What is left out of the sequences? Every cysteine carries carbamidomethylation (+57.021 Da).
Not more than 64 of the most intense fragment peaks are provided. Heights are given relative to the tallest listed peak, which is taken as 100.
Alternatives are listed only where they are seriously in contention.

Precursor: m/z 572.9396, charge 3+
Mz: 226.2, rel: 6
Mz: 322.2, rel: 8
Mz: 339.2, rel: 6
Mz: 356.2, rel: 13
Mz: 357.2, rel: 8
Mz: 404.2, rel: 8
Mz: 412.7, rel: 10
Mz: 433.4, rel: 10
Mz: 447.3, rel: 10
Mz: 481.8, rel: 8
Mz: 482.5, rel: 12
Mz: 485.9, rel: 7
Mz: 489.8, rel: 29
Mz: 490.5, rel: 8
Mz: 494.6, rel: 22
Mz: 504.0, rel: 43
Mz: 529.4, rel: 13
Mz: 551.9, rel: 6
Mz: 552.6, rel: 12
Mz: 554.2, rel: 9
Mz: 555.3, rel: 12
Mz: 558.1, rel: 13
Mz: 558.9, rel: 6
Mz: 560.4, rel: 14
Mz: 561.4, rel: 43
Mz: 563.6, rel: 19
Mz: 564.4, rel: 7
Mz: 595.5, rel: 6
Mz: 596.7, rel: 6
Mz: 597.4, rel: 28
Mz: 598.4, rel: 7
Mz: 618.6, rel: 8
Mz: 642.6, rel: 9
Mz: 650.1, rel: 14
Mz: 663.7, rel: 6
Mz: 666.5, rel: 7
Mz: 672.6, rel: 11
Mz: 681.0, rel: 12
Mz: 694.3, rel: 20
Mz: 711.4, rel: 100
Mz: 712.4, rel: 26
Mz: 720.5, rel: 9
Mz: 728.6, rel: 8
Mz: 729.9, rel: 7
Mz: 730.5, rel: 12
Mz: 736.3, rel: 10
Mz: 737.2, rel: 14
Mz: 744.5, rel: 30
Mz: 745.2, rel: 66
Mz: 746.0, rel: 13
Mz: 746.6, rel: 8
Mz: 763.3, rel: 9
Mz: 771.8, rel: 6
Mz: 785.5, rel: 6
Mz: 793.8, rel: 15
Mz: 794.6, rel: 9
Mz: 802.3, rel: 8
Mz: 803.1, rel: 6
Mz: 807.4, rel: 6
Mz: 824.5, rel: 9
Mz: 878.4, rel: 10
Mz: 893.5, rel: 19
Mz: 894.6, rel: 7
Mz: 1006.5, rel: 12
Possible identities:
1. LDKPFEYLNDCFR (almost certain)
Modifications: only the fixed ones
Monoisotopic mass: 1715.7977 Da
Mass error: -0.4 ppm
Protein match: E4 ubiquitin-protein ligase UFD2 (UFD2, P54860)
Measured neutral mass: 1715.797 Da
Order not fixed by the main ion series: L1-D2, P4-E6, F12-R13
Assignments:
  322.2 y2
  597.4 y4
  711.4 y5
  356.2 y5 2+
  824.5 y6
  412.7 y6 2+
  494.6 y7 2+
  681.0 y10 2+
  745.2 y11 2+
  730.5 b6
  893.5 b7
  447.3 b7 2+
  504.0 b8 2+
  618.6 b10 2+
  551.9 b9-H2O 2+
  598.4 y4 isotope
  712.4 y5 isotope
  894.6 b7 isotope

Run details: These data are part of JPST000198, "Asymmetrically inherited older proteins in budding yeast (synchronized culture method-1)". Sample organism: Saccharomyces cerevisiae. The sample: material: daughter cells; treatment: alpha-factor synchronization; time: one cell cycle after G1 release; fraction: fraction 4. Enzyme used for proteolysis: trypsin. For these measurements the instrument was LTQ Orbitrap. MS2 resolution: low (0.5 m/z tolerance).